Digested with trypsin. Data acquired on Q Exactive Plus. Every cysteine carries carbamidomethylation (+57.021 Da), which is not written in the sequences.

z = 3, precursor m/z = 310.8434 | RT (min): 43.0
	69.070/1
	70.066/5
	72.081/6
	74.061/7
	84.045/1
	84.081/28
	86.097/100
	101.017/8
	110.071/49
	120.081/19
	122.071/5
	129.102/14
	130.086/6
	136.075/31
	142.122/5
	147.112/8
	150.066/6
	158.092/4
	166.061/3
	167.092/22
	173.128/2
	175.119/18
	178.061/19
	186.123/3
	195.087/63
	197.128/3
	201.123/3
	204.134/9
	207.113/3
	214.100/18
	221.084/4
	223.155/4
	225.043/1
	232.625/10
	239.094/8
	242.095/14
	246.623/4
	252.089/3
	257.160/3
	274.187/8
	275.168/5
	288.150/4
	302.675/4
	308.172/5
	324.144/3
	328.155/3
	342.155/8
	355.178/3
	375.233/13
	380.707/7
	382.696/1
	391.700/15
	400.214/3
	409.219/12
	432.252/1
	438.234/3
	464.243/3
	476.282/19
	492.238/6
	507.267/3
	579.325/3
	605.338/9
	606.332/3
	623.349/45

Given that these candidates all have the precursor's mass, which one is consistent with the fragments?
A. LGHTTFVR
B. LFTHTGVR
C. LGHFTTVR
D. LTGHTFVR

Option: C; peptide: LGHFTTVR. Number of matched b and y ions: 6 for A, 4 for B, 8 for C and 3 for D.

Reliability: 0.99
Peaks accounted for: 72.081 immonium V, 74.061 immonium T, 86.097 immonium L/I, 110.071 immonium H, 120.081 immonium F, 158.092 y1-NH3, 167.092 GH-CO internal, 173.128 TV-CO internal, 175.119 y1, 195.087 GH internal, 201.123 TV internal, 257.160 y2-NH3, 274.187 y2, 308.172 b3, 342.155 GHF internal, 375.233 y3, 380.707 y6++, 400.214 y7-H2O++, 409.219 y7++, 476.282 y4, 605.338 y5-H2O, 623.349 y5